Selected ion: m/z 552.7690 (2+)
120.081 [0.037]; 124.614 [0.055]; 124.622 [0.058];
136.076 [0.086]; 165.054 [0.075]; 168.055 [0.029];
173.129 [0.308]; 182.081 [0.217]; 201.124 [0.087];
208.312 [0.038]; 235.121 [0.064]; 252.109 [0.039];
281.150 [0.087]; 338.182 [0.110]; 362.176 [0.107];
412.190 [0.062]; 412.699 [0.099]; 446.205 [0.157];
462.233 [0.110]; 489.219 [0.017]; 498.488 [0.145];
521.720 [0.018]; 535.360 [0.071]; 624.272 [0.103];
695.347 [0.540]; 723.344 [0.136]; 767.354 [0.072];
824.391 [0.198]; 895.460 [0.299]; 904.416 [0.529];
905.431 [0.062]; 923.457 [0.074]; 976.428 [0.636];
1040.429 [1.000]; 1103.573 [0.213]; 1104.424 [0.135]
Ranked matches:
1) TVHNKDEVY, 99%
Mods: none | Intensity explained: 47% | Cleavages seen: 5 of 8 | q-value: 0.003 | Protein match: Kinesin-like protein KIF11 (KIF11, P52732) | Organism: Homo sapiens | Precursor neutral mass: 1103.523 Da
Peak labels: [(695.35, "b6"), (904.42, "y7"), (173.13, "a2"), (895.46, "a8"), (182.08, "y1"), (824.39, "b7"), (338.18, "b3"), (462.23, "b8^2+"), (412.70, "b7^2+"), (201.12, "b2"), (281.15, "y2"), (136.08, "imm. Y"), (923.46, "b8"), (767.35, "y6"), (252.11, "int. HN")]

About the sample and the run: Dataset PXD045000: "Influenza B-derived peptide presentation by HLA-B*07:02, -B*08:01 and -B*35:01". The sample was prepared from Homo sapiens. The sample: strain: C1R.B*35:01; material: B-lymphoblastoid cells; genotype: transfected with HLA-B*35:01; treatment: uninfected; extract: HLA class I peptides immunopurified with W6/32 antibody; fraction: pool 7. The workflow contained no protease digestion step. The data come from Q Exactive.